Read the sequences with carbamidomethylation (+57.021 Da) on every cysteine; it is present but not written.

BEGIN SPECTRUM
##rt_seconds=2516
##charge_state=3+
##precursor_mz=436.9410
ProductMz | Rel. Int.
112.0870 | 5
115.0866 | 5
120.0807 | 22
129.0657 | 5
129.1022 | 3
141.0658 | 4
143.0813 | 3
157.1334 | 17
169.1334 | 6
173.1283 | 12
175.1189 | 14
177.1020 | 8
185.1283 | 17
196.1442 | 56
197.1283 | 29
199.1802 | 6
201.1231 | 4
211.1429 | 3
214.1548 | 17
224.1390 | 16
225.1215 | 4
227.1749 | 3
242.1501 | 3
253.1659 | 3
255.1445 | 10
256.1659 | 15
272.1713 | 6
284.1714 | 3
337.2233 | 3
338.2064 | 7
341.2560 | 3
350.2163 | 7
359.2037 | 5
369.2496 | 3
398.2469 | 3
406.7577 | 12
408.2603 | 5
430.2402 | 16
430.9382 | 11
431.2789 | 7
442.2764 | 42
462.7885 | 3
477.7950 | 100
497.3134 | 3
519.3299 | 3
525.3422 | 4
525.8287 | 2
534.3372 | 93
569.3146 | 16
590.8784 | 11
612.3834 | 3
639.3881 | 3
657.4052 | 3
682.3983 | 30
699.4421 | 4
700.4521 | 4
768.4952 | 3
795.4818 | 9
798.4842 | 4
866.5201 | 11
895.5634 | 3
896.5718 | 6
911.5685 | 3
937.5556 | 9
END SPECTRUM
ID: QLLAAILRASPR (confidence 99%)
Elemental formula: C58H105N19O15; Theoretical neutral mass: 1307.8038 Da; Matched intensity: 72%; Precursor neutral mass: 1307.801 Da; Residues whose order the peaks leave open: L7-R8
Peak annotations: y1 +R at 175.1189 | y2 +P at 272.1713 | y3 +S at 359.2037 | y4 +A at 430.2402 | y6²⁺ +LR at 350.2163 | y7²⁺ +I at 406.7577 | y8²⁺ +A at 442.2764 | y9²⁺ +A at 477.7950 | y10²⁺ +L at 534.3372 | y11²⁺ +L at 590.8784 | b2 +QL at 242.1501 | b10²⁺ at 519.3299 | y2-NH3 at 255.1445 | y5-NH3 at 569.3146 | y6-NH3 at 682.3983 | y7-NH3 at 795.4818 | y7-NH3²⁺ at 398.2469 | y8-NH3 at 866.5201 | y9-NH3 at 937.5556 | y10-NH3²⁺ at 525.8287 | b2-H2O at 224.1390 | b2-NH3 at 225.1215 | b3-H2O at 337.2233 | b3-NH3 at 338.2064 | b4-H2O at 408.2603 | a2 at 214.1548 | p-H2O³⁺ at 430.9382 | int AA-CO at 115.0866 | int AA at 143.0813 | int LA-CO at 157.1334 | int LA at 185.1283 | int LL-CO at 199.1802 | int LL at 227.1749 | int LAA at 256.1659 | int LLAA at 369.2496 | imm R-NH3 at 112.0870

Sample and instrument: Recorded for this sample: run type: standard. Note that fragmentation was by HCD. The sample consists of synthetic peptides.